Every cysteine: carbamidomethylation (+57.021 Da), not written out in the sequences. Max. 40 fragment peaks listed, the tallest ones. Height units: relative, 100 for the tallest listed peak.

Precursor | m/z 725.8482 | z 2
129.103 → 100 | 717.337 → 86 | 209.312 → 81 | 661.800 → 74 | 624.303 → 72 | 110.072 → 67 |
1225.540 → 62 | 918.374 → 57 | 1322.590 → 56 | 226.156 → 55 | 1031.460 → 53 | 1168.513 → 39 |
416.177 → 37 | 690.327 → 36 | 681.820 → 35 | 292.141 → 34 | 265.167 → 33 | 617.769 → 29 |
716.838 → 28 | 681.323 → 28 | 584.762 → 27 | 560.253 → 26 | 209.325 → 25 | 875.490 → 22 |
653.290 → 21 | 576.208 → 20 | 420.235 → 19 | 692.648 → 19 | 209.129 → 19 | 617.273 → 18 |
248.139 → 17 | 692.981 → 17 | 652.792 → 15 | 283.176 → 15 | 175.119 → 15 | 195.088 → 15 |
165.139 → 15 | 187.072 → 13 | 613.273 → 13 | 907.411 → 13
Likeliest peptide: KPGHIARDCPDNA
Certainty: very high
Other possibilities: none found
Modifications: only the fixed ones
Matched intensity: 71%
Bond coverage: 9 of 12
Precursor neutral mass: 1449.682 Da
Residues whose order the peaks leave open: A6-D8, P10-D11
Peak identities:
110.07	H immonium
187.07	y2-NH3
195.09	int(GH)
209.13	b2-NH3
226.16	b2
265.17	b3-H2O
283.18	b3
292.14	int(PGH)
416.18	y4
420.24	b4
576.21	y5
584.76	y10^2+
613.27	y11^2+
624.30	b11^2+
652.79	y12-H2O^2+
653.29	y12-NH3^2+
661.80	y12^2+
681.32	b12^2+
681.82	b12^2+ isotope
716.84	precursor-H2O^2+
717.34	precursor-NH3^2+
875.49	b8
918.37	y8
1031.46	y9
1168.51	y10
1225.54	y11
1322.59	y12

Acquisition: Sample: Macrostomum lignano. Recorded for this sample: strain: DV1; material: tail tissue; extract: deglycosylated. Proteins were cut into peptides with Lys-N. MS2 spectra: HCD, acquired on Q Exactive.